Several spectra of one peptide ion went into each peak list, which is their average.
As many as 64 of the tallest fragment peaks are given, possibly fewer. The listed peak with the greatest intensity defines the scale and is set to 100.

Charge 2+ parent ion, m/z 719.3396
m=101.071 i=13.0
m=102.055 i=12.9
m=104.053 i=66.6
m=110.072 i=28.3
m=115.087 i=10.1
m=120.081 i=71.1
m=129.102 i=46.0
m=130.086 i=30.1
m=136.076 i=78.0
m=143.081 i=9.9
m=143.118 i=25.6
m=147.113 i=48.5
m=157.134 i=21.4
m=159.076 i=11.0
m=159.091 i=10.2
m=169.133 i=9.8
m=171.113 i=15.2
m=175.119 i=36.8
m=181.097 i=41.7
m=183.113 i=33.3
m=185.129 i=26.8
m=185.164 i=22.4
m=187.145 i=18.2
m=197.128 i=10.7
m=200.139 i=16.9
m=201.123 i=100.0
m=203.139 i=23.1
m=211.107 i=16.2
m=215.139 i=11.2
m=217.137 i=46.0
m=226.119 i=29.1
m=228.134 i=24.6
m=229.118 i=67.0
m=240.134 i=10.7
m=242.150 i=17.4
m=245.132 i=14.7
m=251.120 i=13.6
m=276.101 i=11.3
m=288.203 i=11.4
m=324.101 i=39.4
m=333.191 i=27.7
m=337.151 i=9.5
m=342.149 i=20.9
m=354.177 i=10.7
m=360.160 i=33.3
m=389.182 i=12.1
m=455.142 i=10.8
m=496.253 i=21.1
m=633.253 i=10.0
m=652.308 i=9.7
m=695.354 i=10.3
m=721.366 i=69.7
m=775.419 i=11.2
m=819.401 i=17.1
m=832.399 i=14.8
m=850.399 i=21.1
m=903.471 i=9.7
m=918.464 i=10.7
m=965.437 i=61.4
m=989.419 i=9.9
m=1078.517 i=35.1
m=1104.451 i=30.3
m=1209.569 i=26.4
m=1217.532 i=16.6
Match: EVMLDEPQYWK [0.99]
Modified residues: none
Elemental formula: C66H96N14O20S
Cleavages seen: 8 of 10
Protein: D-tagatose-1,6-bisphosphate aldolase subunit GatZ (gatZ, P0C8J8)
Labelled peaks: 101.071 -> immonium Q, 102.055 -> a1, 104.053 -> immonium M, 129.102 -> y1-H2O, 130.086 -> y1-NH3, 136.076 -> immonium Y, 147.113 -> y1, 159.091 -> immonium W, 201.123 -> a2, 211.107 -> b2-H2O, 217.137 -> ML-CO internal, 226.119 -> PQ internal, 229.118 -> b2, 245.132 -> ML internal, 333.191 -> y2, 342.149 -> b3-H2O, 360.160 -> b3, 389.182 -> PQY internal, 496.253 -> y3, 721.366 -> y5, 832.399 -> y6-H2O, 850.399 -> y6, 965.437 -> y7, 1078.517 -> y8, 1209.569 -> y9

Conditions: The biological material was derived from Escherichia coli. Tandem mass spectra were obtained by HCD.